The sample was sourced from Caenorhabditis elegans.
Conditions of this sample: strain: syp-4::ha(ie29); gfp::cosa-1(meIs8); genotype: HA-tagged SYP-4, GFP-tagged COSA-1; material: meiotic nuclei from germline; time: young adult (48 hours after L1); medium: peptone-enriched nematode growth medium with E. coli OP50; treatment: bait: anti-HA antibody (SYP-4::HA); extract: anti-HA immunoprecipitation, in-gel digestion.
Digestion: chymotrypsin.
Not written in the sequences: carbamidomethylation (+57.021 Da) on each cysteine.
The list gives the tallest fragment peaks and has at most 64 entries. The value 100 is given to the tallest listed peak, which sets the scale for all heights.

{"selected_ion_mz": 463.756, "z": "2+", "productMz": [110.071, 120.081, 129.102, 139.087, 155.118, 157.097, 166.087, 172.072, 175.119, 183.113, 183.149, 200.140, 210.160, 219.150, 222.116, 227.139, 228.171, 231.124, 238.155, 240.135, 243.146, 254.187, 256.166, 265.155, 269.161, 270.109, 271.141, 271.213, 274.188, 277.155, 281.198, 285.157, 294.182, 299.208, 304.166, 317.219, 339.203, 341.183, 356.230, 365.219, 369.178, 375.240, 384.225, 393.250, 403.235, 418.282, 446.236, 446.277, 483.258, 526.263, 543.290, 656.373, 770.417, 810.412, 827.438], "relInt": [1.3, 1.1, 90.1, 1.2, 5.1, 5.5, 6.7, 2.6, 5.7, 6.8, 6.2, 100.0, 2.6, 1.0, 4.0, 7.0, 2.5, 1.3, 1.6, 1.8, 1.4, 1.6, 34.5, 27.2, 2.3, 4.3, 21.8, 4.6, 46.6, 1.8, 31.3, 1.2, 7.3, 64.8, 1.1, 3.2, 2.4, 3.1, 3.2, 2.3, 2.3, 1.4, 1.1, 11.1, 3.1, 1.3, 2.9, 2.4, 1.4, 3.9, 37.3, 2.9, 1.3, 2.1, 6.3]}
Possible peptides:
1. VGNLPGDVR - very high
Modified residues: none
Formula: C39H67N13O13
Theoretical neutral mass: 925.4981 Da
Share of listed intensity explained: 40%
Cleavages seen: 7 of 8
Order not shown by the fragments: G6-D7
Matched peaks:
a2 129.102
b2-H2O 139.087
b2 157.097
y1 175.119
a3 243.146
internal-PGD 270.109
b3 271.141
y2 274.188
internal-GNL 285.157
a4 356.230
internal-PGDV 369.178
b4 384.225
y4 446.236
y5-NH3 526.263
y5 543.290
y6 656.373
y7 770.417
y8-NH3 810.412
y8 827.438